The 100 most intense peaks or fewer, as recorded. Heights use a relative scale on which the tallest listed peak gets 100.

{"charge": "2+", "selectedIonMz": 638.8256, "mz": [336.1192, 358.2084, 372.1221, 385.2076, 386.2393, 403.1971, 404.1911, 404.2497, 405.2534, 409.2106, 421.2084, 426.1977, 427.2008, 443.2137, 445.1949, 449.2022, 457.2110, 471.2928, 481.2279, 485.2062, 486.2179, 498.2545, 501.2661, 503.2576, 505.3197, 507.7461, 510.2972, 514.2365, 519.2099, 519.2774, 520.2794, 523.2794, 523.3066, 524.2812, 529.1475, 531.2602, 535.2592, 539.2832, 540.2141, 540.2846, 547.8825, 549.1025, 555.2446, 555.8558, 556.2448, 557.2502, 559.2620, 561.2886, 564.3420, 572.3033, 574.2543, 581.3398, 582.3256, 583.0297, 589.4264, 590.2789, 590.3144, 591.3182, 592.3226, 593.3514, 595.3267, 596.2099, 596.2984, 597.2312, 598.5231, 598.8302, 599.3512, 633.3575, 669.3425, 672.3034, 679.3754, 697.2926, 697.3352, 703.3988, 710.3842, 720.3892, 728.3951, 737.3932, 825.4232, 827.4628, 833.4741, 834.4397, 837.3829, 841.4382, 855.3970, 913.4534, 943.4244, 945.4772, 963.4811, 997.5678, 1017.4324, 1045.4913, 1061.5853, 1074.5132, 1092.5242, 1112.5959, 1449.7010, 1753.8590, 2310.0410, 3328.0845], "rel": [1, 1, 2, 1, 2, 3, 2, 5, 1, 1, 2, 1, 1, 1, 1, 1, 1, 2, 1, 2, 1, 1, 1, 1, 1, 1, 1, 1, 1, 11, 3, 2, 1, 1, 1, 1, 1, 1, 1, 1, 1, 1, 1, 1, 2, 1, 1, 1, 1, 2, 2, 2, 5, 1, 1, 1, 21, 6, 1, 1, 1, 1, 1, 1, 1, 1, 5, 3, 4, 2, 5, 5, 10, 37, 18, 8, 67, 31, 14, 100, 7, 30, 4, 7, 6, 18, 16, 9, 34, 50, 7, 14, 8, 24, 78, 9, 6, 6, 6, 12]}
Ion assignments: y4 (404.2497), y5 +D (519.2774), y6 +A (590.3144), y7 +L (703.3988), y8 +M (834.4397), y9 +E (963.4811), y10 +E (1092.5242), b4 (443.2137), b5 +M (574.2543), y4-H2O (386.2393), y5-H2O (501.2661), y6-H2O (572.3033), y8-NH3++ (409.2106), y9-H2O (945.4772), y10-H2O (1074.5132), b5-H2O (556.2448), b8-H2O (855.3970), y4 iso1 (405.2534), y5 iso1 (520.2794), b5-H2O iso1 (557.2502), y6 iso1 (591.3182), y6 iso2 (592.3226)
Proposed sequence: AIEEMLADGTVK 0.99
Mods: none
Mass error: -1.1 ppm
Bonds covered: 7 of 11
Source protein: ABC-type transport system,cystine/aminoacid-family extracellular solute-binding protein (CD630_21740, Q185W2)
Residues: 237-248
Taxon: Clostridioides difficile
Measured neutral mass: 1275.637 Da

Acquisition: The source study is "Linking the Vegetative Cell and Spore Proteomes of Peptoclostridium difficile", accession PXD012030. Sample from Clostridioides difficile 630. Sample details: strain: 630; method: 15N metabolic labelling; ZIC-HILIC fractionation; nanoLC FT-ICR MS/MS. Digestion was done with trypsin.